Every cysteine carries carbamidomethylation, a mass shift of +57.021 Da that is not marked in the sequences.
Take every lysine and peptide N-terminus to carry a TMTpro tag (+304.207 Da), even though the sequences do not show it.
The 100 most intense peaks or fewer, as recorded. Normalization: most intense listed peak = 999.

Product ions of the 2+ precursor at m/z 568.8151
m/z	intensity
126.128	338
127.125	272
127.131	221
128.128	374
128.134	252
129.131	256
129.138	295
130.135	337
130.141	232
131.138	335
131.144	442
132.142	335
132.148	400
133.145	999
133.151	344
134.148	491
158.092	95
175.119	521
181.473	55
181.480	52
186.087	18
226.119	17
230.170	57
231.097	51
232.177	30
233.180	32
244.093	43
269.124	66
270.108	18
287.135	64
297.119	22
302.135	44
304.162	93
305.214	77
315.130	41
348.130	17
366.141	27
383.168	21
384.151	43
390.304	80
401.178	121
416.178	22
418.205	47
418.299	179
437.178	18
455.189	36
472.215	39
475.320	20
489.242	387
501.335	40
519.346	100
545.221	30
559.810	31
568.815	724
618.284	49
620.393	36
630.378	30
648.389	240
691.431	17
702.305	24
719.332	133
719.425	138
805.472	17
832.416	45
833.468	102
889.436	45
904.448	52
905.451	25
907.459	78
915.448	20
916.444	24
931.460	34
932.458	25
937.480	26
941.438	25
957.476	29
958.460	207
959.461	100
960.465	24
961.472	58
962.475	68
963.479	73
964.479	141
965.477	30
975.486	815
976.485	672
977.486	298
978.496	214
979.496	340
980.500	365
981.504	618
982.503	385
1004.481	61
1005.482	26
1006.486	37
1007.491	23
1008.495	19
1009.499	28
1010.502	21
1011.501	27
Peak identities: tag reporter at 133.145 | precursor^2+ at 568.815 | y1 at 175.119 | tag reporter at 134.148 | tag reporter at 131.144 | tag reporter at 132.148 | y4 at 489.242 | tag reporter at 128.128 | tag reporter at 133.151 | tag reporter at 126.128 | tag reporter at 130.135 | tag reporter at 131.138 | tag reporter at 132.142 | tag reporter at 129.138 | tag reporter at 127.125 | tag reporter at 129.131 | tag reporter at 128.134 | b3 at 648.389 | tag reporter at 130.141 | tag reporter at 127.131 | b1 at 418.299 | b4 at 719.425 | y6 at 719.332 | y3-NH3 at 401.178 | b5 at 833.468 | b2 at 519.346 | y1-NH3 at 158.092 | y2 at 304.162 | a1 at 390.304 | whole tag at 305.214 | y2-NH3 at 287.135 | y5 at 618.284 | y3 at 418.205 | int(TEA) at 302.135 | int(EAN) at 315.130 | b2-H2O at 501.335 | y4-NH3 at 472.215 | a3 at 620.393 | precursor-H2O^2+ at 559.810 | b3-H2O at 630.378 | y6-NH3 at 702.305 | int(EAN-H2O) at 297.119 | int(TEAN) at 416.178 | a4 at 691.431 | a5 at 805.472
Top candidate: LTEANER [0.99]
Modifications: only the fixed ones; Chemical formula: C41[13C]7H82N12[15N]2O17; Mass error: -0.1 ppm; Explained intensity: 62%; Cleavages seen: 6 of 6; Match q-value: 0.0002; Protein match: Gem-associated protein 5 (Gemin5, Q8BX17); Observed mass: 1135.616 Da; Residues whose order the peaks leave open: none

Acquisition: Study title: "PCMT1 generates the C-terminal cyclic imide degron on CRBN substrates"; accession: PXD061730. Organisms in this study: Homo sapiens and Mus musculus. Recorded for this sample: run type: fraction series; material: hippocampus; tmt channels: wild type and Crbn knockout mice (4 each); fraction: 10. Cleaved with trypsin. The instrument in this experiment was Orbitrap Eclipse; ions were fragmented by HCD.